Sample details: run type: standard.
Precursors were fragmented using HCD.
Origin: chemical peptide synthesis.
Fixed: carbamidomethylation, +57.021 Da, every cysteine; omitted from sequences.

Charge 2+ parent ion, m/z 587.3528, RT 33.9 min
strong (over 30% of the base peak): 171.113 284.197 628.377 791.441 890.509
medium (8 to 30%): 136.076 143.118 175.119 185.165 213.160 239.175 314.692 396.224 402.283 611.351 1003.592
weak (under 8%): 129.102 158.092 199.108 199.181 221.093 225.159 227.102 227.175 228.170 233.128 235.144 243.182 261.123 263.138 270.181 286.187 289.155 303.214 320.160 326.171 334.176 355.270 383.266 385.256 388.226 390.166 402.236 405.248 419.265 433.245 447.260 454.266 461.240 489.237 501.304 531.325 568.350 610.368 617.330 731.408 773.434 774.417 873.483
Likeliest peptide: GLLVYPEVKR
Match confidence: 0.99
Modified residues: none; Molecular formula: C55H92N14O14; Matched intensity: 92%; Cleavages seen: 8 of 9; Neutral mass: 1172.691 Da; Residues whose order the peaks leave open: G1-L2
Fragment assignments: {"y5": 628.377, "y6": 791.441, "b3": 284.197, "y7": 890.509, "b2": 171.113, "a2": 143.118, "y1": 175.119, "y5(2+)": 314.692, "int. LV-CO": 185.165, "y8": 1003.592, "y3": 402.283, "imm Y": 136.076, "y6(2+)": 396.224, "int. LV": 213.160, "y5-NH3": 611.351, "y6-NH3": 774.417, "y4": 531.325, "int. VY-CO": 235.144, "b4": 383.266, "int. PEV": 326.171, "int. PE": 227.102, "a4": 355.270, "y2-NH3": 286.187, "y3-NH3": 385.256, "y2": 303.214, "int. YPE": 390.166, "y6-H2O": 773.434, "int. PEVK": 454.266, "int. VK": 228.170, "int. VYPE": 489.237, "int. VY": 263.138, "y7-NH3": 873.483, "int. LL": 227.175, "int. YP": 261.123, "int. YP-CO": 233.128, "y5-H2O": 610.368, "y1-NH3": 158.092, "int. LL-CO": 199.181, "int. PE-CO": 199.108}